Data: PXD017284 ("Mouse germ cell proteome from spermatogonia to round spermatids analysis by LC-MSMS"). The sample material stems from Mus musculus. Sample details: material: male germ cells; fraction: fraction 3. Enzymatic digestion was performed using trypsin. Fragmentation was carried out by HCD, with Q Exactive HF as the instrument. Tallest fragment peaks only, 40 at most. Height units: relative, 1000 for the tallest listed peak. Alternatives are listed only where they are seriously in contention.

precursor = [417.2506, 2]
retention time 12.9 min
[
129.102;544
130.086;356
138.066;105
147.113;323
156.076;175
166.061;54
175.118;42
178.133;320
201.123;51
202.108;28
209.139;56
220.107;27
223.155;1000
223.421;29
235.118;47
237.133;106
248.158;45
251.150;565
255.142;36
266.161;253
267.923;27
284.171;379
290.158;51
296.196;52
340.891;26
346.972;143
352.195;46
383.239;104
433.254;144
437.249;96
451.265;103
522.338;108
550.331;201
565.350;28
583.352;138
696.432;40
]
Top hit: HITVVHK (prob. 99%)
Formula: C38H64N12O9
Calculated mass: 832.4919 Da
Error: -6.3 ppm
Intensity explained: 79%
Protein's organism: Mus musculus
Stretches of unproven order: none
Explained peaks:
  129.102 y1-H2O
  130.086 y1-NH3
  147.113 y1
  201.123 TV internal
  209.139 VH-CO internal
  223.155 a2
  237.133 VH internal
  251.150 b2
  266.161 y2-H2O
  284.171 y2
  352.195 b3
  383.239 y3
  433.254 b4-H2O
  437.249 TVVH internal
  451.265 b4
  522.338 a5
  550.331 b5
  565.350 y5-H2O
  583.352 y5
  696.432 y6